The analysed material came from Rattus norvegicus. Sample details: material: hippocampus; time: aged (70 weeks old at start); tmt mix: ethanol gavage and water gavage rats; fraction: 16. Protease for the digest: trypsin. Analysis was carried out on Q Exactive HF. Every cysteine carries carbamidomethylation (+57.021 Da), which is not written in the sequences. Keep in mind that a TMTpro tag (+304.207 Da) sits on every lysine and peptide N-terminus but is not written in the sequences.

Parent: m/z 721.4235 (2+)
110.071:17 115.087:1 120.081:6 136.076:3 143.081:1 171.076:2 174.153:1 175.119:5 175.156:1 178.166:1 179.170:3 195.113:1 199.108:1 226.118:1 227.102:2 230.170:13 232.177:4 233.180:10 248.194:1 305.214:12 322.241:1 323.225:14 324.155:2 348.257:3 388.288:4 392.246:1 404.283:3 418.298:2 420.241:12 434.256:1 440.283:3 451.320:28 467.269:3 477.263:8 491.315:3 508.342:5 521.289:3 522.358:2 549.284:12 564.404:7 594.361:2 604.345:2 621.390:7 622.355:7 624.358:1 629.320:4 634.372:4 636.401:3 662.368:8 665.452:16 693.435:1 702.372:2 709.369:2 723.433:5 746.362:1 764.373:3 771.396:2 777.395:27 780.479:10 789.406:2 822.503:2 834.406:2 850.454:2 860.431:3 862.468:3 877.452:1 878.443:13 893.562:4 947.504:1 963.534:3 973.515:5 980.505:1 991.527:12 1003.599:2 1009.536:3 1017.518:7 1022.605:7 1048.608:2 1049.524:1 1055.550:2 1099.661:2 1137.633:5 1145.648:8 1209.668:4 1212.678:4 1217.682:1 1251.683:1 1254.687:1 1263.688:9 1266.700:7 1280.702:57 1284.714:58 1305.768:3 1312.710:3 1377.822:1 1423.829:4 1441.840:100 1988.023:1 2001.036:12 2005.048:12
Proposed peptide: DEIDTLK - probable, 90%; or DELDTLK - unlikely, 10%
Elemental formula: C51[13C]14H110N10[15N]4O21
Theoretical neutral mass: 1440.8321 Da
Intensity explained: 42%
Bond coverage: 6 of 6
Observed mass: 1440.832 Da
Interpreted peaks, assuming the first: {"tag ion": 305.214, "a1": 392.246, "b1": 420.241, "y1": 451.320, "a2": 521.289, "b2": 549.284, "y2": 564.404, "a3": 634.372, "b3": 662.368, "y3": 665.452, "b4": 777.395, "y4": 780.479, "b5-18": 860.431, "b5": 878.443, "y5": 893.562, "a6": 963.534, "b6-18": 973.515, "b6": 991.527, "y6": 1022.605, "precursor": 1441.840}